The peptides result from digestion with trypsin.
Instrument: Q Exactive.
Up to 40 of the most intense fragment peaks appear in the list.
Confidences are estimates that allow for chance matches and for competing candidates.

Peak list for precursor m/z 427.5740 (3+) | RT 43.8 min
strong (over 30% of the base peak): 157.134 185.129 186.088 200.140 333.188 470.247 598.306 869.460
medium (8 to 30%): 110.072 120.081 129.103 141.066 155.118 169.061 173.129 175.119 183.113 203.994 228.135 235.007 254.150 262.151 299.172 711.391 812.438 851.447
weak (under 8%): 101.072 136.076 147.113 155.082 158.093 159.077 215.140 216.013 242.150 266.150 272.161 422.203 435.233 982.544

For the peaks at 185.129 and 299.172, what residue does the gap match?
Gap of 114.043 observed, consistent with residue mass 114.043 for asparagine (N).

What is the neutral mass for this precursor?
1279.700 Da, found by subtracting 1.00728 from the m/z and multiplying the difference by 3.

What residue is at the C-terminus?
R, that is, arginine.

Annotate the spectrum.
175.119	y1 +R
262.151	y2 +S
333.188	y3 +A
470.247	y4 +H
598.306	y5 +Q
711.391	y6 +L
812.438	y7 +T
869.460	y8 +G
435.233	y8++
982.544	y9 +L
185.129	b2 +IA
299.172	b3 +N
158.093	y1-NH3
851.447	y8-H2O
157.134	a2
141.066	int. GT-H2O
159.077	int. GT
186.088	int. AN
200.140	int. NL-CO
215.140	int. TL
228.135	int. NL
242.150	int. LQ
254.150	int. LGT-H2O
272.161	int. LGT
101.072	imm. Q
110.072	imm. H

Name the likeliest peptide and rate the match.
IANLGTLQHASR
Reliability: confident, 99%

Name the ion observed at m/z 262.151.
The ion observed at m/z 262.151 is y2. It represents the last 2 residues (SR), charge 1+.